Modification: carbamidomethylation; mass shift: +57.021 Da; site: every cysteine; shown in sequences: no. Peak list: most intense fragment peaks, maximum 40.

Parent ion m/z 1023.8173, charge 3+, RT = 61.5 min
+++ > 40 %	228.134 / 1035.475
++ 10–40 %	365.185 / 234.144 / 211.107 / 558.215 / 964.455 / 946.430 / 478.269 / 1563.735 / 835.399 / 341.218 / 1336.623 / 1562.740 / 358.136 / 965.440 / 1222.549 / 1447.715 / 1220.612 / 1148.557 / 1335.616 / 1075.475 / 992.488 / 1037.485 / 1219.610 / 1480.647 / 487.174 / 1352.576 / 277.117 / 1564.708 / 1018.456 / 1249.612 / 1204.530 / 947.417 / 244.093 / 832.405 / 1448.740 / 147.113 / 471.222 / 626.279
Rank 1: VQIFEGPRYELDDEETIAENNEIMSK - confident
Chemical formula: C132H205N33O49S
Mass error: +0.5 ppm
Bond coverage: 13 of 25
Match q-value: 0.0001
Observed mass: 3068.430 Da
Residues the ladder does not order: V1-Q2, F4-E10, L11-D12, A18-E19, N20-E22
Fragment assignments: 147.113 y1, 211.107 b2-NH3, 228.134 b2, 234.144 y2, 244.093 internal EN, 277.117 internal FE, 341.218 b3, 358.136 internal ENN, 365.185 y3, 471.222 internal NNEI, 478.269 y4, 487.174 internal ENNE, 835.399 y7, 946.430 y8-H2O, 947.417 y8-NH3, 1018.456 y9-NH3, 1035.475 y9, 1148.557 y10, 1219.610 b10, 1220.612 b10 13C, 1249.612 y11, 1447.715 b12, 1562.740 b13, 1563.735 b13 13C

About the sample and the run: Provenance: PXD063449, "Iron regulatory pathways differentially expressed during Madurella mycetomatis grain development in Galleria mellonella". The biological source of the sample is Madurella mycetomatis. Conditions of this sample: strain: MM55; material: mycelia; treatment: iron limitation; time: 7 days; medium: iron-deplete yeast nitrogen base with glucose and glutamine, pH 6.5; extract: SDS lysate, FASP tryptic digest. Digestion: trypsin. The mass spectrometer used was Q Exactive, with HCD as the fragmentation method.